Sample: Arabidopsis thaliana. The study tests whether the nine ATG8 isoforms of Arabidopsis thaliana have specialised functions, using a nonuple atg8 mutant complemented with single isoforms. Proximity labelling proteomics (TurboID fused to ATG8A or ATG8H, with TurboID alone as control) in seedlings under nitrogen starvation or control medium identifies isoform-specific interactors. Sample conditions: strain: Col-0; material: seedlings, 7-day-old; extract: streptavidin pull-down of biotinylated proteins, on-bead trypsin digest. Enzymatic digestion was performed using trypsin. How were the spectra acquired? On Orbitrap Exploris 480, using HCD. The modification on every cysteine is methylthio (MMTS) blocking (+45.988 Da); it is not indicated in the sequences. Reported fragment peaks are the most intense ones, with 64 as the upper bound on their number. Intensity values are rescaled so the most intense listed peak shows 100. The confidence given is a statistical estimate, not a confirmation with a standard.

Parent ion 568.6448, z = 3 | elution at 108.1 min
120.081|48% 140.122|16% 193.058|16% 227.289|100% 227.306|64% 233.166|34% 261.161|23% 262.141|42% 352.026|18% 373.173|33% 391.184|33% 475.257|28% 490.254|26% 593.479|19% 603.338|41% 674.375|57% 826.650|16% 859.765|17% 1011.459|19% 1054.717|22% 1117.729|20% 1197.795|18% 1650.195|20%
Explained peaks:
262.141  y(2) +DK
391.184  y(3) +E
490.254  y(4) +V
603.338  y(5) +I
674.375  y(6) +A
261.161  b(2) +FL
475.257  b(4) +DV
373.173  y(3)-H2O
233.166  a(2)
120.081  F immonium
Likeliest peptide: FLDVLSQNLAIVEDK
Chance of being right: 99%
PTMs: none; Chemical formula: C77H126N18O25; Theoretical neutral mass: 1702.9142 Da; Mass error: -0.9 ppm; Share of listed intensity explained: 50%; Bonds covered: 7 of 14; Measured neutral mass: 1702.913 Da; Residues whose order the peaks leave open: F1-L2, D3-V4, L5-L9, D14-K15